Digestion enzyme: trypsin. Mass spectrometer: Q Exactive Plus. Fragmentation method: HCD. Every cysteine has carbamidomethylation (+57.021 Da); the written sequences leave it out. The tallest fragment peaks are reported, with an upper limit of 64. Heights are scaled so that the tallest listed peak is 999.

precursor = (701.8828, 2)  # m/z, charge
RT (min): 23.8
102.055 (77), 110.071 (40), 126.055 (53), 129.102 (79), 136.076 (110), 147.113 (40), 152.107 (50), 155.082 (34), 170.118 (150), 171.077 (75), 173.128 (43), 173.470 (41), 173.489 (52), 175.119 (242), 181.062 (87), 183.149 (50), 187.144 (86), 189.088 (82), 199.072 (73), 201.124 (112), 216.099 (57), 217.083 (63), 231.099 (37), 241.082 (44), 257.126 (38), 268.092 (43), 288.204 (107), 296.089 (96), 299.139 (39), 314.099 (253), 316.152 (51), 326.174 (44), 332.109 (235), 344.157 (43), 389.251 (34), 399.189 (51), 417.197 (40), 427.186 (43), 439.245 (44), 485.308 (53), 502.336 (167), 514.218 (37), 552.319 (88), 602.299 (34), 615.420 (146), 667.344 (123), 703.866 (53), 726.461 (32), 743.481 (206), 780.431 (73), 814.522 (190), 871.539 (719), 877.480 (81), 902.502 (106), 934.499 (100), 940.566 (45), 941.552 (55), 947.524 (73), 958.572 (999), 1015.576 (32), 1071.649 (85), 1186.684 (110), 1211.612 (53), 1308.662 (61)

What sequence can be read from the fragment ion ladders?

Neutral mass 1401.751 Da (precursor m/z 701.8828, 2+).

Here is the y series, read from the C-terminus and starting from water plus a proton (19.018):
y1 175.119: +156.101 = R
y2 288.204: +113.085 = L/I
y? 502.336: +214.132 = a gap that may be L/I + T (this step gives no order)
y? 615.420: +113.084 = L/I
y? 743.481: +128.061 = Q
y? 814.522: +71.041 = A
y? 871.539: +57.017 = G
y? 958.572: +87.033 = S
y? 1071.649: +113.077 = L/I
y? 1186.684: +115.035 = D
What is left from the last y ion to MH+: 216.07 = a gap that may be D + T, or E + S (this step gives no order)

Start at 1.007 (a proton) and follow the b series from the N-terminus:
b2 217.083: +216.076 = a gap that may be D + T, or E + S (this step gives no order)
b3 332.109: +115.026 = D

Reading, N- to C-terminus: (216.076 Da)DLSGAQL(214.132 Da)LR (unresolved stretches are given as masses). Read L as L or I.

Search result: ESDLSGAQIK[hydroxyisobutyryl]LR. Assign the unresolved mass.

- ES: calculated 216.075, observed 216.076
- K[hydroxyisobutyryl]: calculated 214.132, observed 214.132
Peptide mass: 1401.746 Da (calculated).

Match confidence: 0.90
Peak labels: 102.06 is a_1 | 173.13 is internal LS-CO | 175.12 is y_1 | 189.09 is a_2 | 199.07 is b_2-H2O | 201.12 is internal LS | 216.10 is internal SGA | 217.08 is b_2 | 257.13 is internal GAQ | 288.20 is y_2 | 314.10 is b_3-H2O | 316.15 is internal SDL | 332.11 is b_3 | 344.16 is internal SGAQ | 427.19 is b_4-H2O | 485.31 is y_3-NH3 | 502.34 is y_3 | 514.22 is b_5-H2O | 615.42 is y_4 | 743.48 is y_5 | 814.52 is y_6 | 871.54 is y_7 | 940.57 is y_8-H2O | 941.55 is y_8-NH3 | 958.57 is y_8 | 1071.65 is y_9 | 1186.68 is y_10 | 1211.61 is b_11-NH3